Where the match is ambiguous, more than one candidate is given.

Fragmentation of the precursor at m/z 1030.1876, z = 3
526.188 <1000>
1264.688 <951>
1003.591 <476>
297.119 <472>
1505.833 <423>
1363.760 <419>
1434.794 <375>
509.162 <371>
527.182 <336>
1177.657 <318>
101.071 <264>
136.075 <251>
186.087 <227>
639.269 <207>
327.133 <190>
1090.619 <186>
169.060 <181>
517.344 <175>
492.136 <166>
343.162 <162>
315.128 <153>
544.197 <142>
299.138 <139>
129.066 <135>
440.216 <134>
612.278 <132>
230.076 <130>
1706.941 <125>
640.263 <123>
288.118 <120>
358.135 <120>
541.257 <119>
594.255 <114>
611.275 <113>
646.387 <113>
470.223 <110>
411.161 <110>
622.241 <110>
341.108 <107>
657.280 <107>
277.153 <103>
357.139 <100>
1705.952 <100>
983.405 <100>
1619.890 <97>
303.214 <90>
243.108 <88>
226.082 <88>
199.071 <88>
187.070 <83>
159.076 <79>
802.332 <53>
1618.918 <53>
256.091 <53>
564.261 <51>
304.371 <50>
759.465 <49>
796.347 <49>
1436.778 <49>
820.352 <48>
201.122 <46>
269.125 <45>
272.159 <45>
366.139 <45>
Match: EGQNDIYYITGESIAAVSSSPFLETLRK
Confidence in the match: 99%
Modified residues: none | Chemical formula: C137H214N34O47 | Theoretical neutral mass: 3087.5401 Da | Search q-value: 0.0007 | Measured neutral mass: 3087.541 Da | Order not fixed by the main ion series: E1-G2, N4-D5, I9-E12, P21-F22, T25-L26, R27-K28
Peak labels:
101.071,imm Q
136.075,imm Y
159.076,a2
169.060,b2-H2O
186.087,internal-GQ
187.070,b2
201.122,internal-SI
230.076,internal-ND
243.108,internal-QN
272.159,internal-ITG
277.153,internal-IY
288.118,internal-TGE
297.119,b3-H2O
299.138,internal-YY-CO
303.214,y2
315.128,b3
327.133,internal-YY
343.162,internal-NDI
358.135,internal-QND
411.161,b4-H2O
440.216,internal-IYY
517.344,y4
526.188,b5-H2O
527.182,b5-NH3
544.197,b5
639.269,b6-H2O
640.263,b6-NH3
646.387,y5
657.280,b6
759.465,y6
802.332,b7-H2O
820.352,b7
983.405,b8
1003.591,y8
1090.619,y9
1177.657,y10
1264.688,y11
1363.760,y12
1434.794,y13
1505.833,y14
1618.918,y15
1705.952,y16
1706.941,y16+i

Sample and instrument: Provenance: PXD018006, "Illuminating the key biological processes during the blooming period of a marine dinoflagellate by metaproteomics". The sample material stems from Prorocentrum donghaiense. Metaproteomic comparison of field-collected cells of the bloom-forming marine dinoflagellate Prorocentrum donghaiense at non-bloom, mid-bloom and late-bloom stages, asking how high biomass growth is sustained under low CO2 and inorganic nutrients. The deposited runs appear to be high-pH fractions of peptide samples. Recorded for this sample: material: cells (field phytoplankton); setting: coastal sea, dinoflagellate bloom area; extract: tryptic peptides, high-pH reversed-phase fraction. Digestion was done with trypsin. Fragment spectra were generated by HCD and measured on Q Exactive HF.